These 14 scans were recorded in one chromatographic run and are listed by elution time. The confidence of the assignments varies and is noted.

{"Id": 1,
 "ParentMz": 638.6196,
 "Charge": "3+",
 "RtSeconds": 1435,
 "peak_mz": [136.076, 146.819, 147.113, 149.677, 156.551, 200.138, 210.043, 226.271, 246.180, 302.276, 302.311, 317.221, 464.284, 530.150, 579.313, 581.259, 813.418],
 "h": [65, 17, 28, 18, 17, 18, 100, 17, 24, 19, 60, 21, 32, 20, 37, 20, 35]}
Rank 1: LSHENM(+15.99)DQEAYDFAVK with an M+1 precursor
Confidence in the match: 90%
Runners-up: nothing close
Modified residues: oxidation on M6; Backbone bonds with an ion: 7 of 15; Organism: Rhizopus oryzae; Order not shown by the fragments: L1-N5, M6-E9, A10-Y11
Peak assignments:
136.076,imm. Y
147.113,y1
246.180,y2
317.221,y3
464.284,y4
579.313,y5
581.259,b5
813.418,y7

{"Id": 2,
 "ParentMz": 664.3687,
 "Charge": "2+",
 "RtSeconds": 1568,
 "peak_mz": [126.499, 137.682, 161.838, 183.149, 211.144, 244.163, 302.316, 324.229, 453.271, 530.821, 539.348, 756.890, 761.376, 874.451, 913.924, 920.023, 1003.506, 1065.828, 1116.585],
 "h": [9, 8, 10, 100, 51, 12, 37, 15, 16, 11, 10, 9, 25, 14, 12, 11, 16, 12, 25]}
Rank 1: PILEITSNQSPK with an M+1 precursor
Confidence in the match: 90%
Runners-up: nothing close
Modified residues: none; Backbone bonds with an ion: 5 of 11; Order not shown by the fragments: P1-I2, T6-S10, P11-K12
Peak assignments:
183.149,a2
211.144,b2
244.163,y2
324.229,b3
453.271,b4
761.376,y7
874.451,y8
1003.506,y9
1116.585,y10

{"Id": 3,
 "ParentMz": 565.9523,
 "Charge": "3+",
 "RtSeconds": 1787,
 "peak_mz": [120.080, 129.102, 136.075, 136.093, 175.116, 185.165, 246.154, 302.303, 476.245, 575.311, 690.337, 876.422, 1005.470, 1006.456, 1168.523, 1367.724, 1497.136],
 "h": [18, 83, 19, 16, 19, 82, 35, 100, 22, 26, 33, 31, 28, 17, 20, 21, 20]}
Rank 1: VLADKYEWDVTEAR with an M+1 precursor
Confidence in the match: 99%
Runners-up: nothing close
Modified residues: none; Backbone bonds with an ion: 8 of 13; Order not shown by the fragments: V1-K5, T11-E12
Peak assignments:
136.075,imm. Y
175.116,y1
185.165,a2
246.154,y2
476.245,y4
575.311,y5
690.337,y6
876.422,y7
1005.470,y8
1168.523,y9

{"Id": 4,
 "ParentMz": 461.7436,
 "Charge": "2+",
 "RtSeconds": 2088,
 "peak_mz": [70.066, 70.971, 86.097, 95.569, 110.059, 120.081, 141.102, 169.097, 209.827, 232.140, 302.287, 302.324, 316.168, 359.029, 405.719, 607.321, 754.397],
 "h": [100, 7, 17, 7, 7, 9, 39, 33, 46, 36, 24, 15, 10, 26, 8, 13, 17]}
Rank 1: PAFLFDGR
Confidence in the match: 55%
Runners-up: nothing close
Peak assignments:
70.066,imm. P
86.097,imm. L/I
120.081,imm. F
141.102,a2
169.097,b2
232.140,y2
316.168,b3
607.321,y5
754.397,y6

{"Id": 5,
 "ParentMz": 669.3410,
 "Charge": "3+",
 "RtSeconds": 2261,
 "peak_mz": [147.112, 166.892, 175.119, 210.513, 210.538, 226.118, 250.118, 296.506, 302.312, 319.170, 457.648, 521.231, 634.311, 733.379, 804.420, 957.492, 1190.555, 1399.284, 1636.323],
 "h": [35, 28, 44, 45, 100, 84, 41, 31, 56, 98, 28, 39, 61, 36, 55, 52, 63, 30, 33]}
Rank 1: NYQSQLEPQIAVISDGSR with an M+1 precursor
Confidence in the match: 90%
Runners-up: nothing close
Modified residues: none; Backbone bonds with an ion: 6 of 17; Order not shown by the fragments: N1-I10, S14-D15, G16-S17
Peak assignments:
175.119,y1
250.118,a2
319.170,y3
521.231,y5
634.311,y6
733.379,y7
804.420,y8

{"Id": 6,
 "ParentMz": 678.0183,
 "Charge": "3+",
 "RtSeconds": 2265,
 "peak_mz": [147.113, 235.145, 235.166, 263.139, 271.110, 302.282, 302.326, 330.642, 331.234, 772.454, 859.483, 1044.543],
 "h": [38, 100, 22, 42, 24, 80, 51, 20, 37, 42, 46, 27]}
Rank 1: YVGVEEGPGVNASGVDAVLAK with an M+1 precursor
Confidence in the match: 90%
Runners-up: nothing close
Modified residues: none; Backbone bonds with an ion: 5 of 20; Order not shown by the fragments: Y1-V2, G3-A12, G14-V18, L19-A20
Peak assignments:
147.113,y1
235.145,a2
263.139,b2
331.234,y3
772.454,y8
859.483,y9

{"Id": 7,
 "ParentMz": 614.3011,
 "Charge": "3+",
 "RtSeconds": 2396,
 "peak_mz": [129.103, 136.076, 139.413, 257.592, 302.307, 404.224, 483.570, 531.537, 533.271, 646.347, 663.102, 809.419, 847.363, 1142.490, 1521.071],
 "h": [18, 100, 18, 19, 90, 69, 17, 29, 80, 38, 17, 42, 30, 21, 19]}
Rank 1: SGLGAGM(+15.99)AADLAYIEGATR with an M+1 precursor
Confidence in the match: 90%
Runners-up: nothing close
Modified residues: oxidation on M7; Backbone bonds with an ion: 5 of 18; Order not shown by the fragments: S1-D10, L11-A12, G16-R19
Peak assignments:
136.076,imm. Y
404.224,y4
533.271,y5
646.347,y6
809.419,y7
847.363,b10

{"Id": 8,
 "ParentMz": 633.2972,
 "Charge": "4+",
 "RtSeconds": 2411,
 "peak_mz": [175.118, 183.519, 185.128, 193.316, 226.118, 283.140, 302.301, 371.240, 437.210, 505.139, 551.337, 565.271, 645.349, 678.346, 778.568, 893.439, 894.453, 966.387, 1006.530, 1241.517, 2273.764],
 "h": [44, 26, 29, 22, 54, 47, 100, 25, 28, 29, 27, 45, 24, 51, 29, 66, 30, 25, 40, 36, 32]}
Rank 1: LGDPHDDDTFQGPQISQLQFDR with an M+1 precursor
Confidence in the match: 90%
Runners-up: nothing close
Modified residues: none; Backbone bonds with an ion: 8 of 21; Order not shown by the fragments: L1-T9, F10-Q11, G12-Q14, S16-Q17, F20-D21
Peak assignments:
175.118,y1
226.118,PQ internal
283.140,y4 2+
437.210,y3
565.271,y4
678.346,y5
893.439,y7
966.387,b9
1006.530,y8
1241.517,b11

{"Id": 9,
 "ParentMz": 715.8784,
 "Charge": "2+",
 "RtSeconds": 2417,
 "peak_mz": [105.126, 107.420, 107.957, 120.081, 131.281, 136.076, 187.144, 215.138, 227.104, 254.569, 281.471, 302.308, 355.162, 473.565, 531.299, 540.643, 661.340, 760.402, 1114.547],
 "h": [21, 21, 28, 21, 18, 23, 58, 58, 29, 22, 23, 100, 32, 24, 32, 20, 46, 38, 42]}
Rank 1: TLTPEQVASAWAR with an M+1 precursor
Confidence in the match: 90%
Runners-up: nothing close
Modified residues: none; Backbone bonds with an ion: 4 of 12; Order not shown by the fragments: T1-L2, P4-Q6, A8-R13
Peak assignments:
187.144,a2
215.138,b2
355.162,PEQ internal
661.340,y6
760.402,y7
1114.547,y10

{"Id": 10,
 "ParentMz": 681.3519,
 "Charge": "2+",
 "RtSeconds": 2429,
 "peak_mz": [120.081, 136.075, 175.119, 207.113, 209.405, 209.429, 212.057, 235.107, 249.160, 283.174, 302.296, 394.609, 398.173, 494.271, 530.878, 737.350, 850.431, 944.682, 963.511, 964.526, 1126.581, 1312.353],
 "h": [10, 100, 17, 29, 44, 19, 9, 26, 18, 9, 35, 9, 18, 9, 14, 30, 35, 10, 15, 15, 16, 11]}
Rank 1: AYYLLNEATFR with an M+1 precursor
Confidence in the match: 99%
Runners-up: nothing close
Modified residues: none; Backbone bonds with an ion: 6 of 10; Organism: Rhizopus oryzae; Order not shown by the fragments: A1-Y2, N6-E7, A8-F10
Peak assignments:
120.081,imm. F
136.075,imm. Y
175.119,y1
207.113,a2
235.107,b2
398.173,b3
494.271,y4
737.350,y6
850.431,y7
963.511,y8
1126.581,y9

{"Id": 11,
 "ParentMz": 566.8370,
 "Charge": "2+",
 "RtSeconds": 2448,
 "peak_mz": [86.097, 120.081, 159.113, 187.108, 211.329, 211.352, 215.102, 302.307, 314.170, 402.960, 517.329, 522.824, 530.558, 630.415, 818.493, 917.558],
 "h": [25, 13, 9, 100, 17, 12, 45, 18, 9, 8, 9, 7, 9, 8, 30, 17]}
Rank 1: DVVSTIGTIVK with an M+1 precursor
Confidence in the match: 90%
Runners-up: nothing close
Modified residues: none; Backbone bonds with an ion: 4 of 10; Organism: Rhizopus oryzae; Order not shown by the fragments: D1-V2, S4-T5, G7-K11
Peak assignments:
86.097,imm. L/I
187.108,a2
215.102,b2
314.170,b3
517.329,y5
630.415,y6
818.493,y8
917.558,y9

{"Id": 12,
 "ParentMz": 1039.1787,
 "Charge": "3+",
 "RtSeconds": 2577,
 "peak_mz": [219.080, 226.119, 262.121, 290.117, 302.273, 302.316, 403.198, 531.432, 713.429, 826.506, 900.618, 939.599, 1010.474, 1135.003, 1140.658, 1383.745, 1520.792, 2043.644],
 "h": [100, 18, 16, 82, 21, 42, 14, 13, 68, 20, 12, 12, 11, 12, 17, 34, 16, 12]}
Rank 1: M(+15.99)AALFDNEEIGSQTAHGADSNLLPVTLQR with an M+1 precursor
Confidence in the match: 90%
Runners-up: nothing close
Modified residues: oxidation on M1; Backbone bonds with an ion: 9 of 28; Order not shown by the fragments: M1-A2, F5-A15, G17-D19, S20-N21, P24-R29
Peak assignments:
219.080,b2
226.119,b3-CH4SO
262.121,a3
290.117,b3
403.198,b4
713.429,y6
826.506,y7
939.599,y8
1140.658,y10
1383.745,y13
1520.792,y14

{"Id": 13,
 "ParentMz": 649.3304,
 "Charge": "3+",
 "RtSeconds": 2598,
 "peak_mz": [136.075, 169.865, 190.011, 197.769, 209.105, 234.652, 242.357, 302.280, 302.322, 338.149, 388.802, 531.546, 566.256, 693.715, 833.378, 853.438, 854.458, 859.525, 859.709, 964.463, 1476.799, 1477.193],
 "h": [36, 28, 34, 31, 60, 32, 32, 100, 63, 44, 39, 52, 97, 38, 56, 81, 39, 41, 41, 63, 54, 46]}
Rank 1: AHEIDPSTIQPYIDAFK with an M+1 precursor
Confidence in the match: 90%
Runners-up: nothing close
Modified residues: none; Backbone bonds with an ion: 5 of 16; Order not shown by the fragments: A1-H2, I4-D5, P6-I9, P11-K17
Peak assignments:
136.075,imm. Y
209.105,b2
338.149,b3
566.256,b5
833.378,b8-H2O
853.438,y7
964.463,b9

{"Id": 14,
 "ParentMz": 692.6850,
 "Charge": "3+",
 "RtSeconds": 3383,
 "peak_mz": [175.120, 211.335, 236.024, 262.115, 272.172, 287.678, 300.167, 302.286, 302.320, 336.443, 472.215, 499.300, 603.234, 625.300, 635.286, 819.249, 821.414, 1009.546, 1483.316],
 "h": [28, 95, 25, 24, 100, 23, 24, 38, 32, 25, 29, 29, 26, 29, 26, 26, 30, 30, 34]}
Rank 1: LWNDIFNVAQDM(+15.99)INIPR with an M+1 precursor
Confidence in the match: 80%
Runners-up: nothing close
Peak assignments:
175.120,y1
272.172,y2
300.167,b2
499.300,y4
625.300,b5-NH3
1009.546,y9-CH4SO

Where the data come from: Organisms in this study: Hordeum vulgare and Rhizopus arrhizus. Proteins extracted in iST PreOmics Lyse buffer with focused ultrasonication, digested with the iST PreOmics kit; LC-MS/MS on a Q Exactive HF. Experimental condition: treatment: solid-state fermentation with Rhizopus oryzae; material: brewer's spent grain. Proteins were digested with trypsin. Instrument and fragmentation method: Q Exactive HF, HCD.